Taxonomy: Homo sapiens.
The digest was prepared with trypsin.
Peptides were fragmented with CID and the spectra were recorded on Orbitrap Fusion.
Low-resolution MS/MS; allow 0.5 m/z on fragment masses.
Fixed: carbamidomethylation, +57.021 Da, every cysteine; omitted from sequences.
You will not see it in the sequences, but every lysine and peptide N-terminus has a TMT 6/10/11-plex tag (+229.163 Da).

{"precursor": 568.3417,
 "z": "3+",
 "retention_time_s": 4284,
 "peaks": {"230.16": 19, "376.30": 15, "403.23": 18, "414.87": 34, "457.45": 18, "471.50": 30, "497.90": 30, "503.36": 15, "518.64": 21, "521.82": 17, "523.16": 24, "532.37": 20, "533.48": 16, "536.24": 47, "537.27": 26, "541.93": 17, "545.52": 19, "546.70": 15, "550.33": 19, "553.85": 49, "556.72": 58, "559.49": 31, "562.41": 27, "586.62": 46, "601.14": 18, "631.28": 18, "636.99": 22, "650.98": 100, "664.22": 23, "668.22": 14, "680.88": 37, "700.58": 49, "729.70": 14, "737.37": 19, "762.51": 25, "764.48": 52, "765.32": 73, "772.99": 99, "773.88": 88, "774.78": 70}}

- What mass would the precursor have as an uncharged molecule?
  1702.003 Da. Working: subtract the proton mass 1.00728 from the m/z, then multiply by 3.

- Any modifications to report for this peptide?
  Negative.

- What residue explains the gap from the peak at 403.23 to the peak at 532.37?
  With a residue mass of 129.04, glutamate (E) matches the gap of 129.14.

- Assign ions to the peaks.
  403.23: y(3), 414.87: b(3)²⁺, 471.50: b(4)²⁺, 521.82: b(5)²⁺, 532.37: y(4), 586.62: b(6)²⁺, 650.98: b(7)²⁺, 680.88: y(9)²⁺, 700.58: b(2) or b(8)²⁺, 762.51: y(6), 765.32: b(9)²⁺

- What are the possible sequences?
  IKQITEEVER
Posterior probability: 99%

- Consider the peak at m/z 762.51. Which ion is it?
  It is y(6) at m/z 762.51: the last 6 residues (TEEVER), charge 1+.